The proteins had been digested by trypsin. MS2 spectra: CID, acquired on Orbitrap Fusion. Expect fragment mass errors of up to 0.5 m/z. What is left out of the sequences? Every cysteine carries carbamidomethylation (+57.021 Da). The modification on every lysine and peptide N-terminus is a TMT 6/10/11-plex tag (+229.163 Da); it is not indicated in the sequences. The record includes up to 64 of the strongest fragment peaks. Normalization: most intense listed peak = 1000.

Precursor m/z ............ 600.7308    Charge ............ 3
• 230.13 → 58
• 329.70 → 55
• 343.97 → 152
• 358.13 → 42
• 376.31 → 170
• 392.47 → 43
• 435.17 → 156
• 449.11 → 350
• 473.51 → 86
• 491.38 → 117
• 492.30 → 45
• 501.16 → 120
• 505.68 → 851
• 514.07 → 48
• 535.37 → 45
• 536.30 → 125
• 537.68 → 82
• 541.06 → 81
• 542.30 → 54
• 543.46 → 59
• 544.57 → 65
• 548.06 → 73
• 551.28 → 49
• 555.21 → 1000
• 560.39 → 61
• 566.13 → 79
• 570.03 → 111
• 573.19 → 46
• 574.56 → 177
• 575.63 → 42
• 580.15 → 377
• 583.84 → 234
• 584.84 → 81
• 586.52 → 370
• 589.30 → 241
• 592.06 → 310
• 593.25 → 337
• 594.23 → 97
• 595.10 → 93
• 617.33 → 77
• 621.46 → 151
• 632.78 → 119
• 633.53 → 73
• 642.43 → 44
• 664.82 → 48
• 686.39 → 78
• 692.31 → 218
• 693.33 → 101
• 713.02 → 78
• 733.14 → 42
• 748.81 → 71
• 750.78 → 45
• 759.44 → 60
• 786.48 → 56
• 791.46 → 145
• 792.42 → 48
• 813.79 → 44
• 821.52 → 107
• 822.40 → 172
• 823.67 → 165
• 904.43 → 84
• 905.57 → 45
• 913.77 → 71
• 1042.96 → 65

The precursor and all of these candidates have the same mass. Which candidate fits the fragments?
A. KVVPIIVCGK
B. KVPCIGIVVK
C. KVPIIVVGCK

C, namely KVPIIVVGCK. b and y ion matches: 7 for A, 6 for B and 14 for C.

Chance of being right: 0.99
Annotation: 376.31 y_1, 536.30 y_2, 593.25 y_3, 692.31 y_4, 791.46 y_5, 904.43 y_6, 686.39 b_2, 343.97 b_2(2+), 449.11 b_4(2+), 505.68 b_5(2+), 555.21 b_6(2+), 632.78 b_8(2+), 713.02 b_9(2+), 594.23 y_3 13C, 693.33 y_4 13C, 792.42 y_5 13C, 905.57 y_6 13C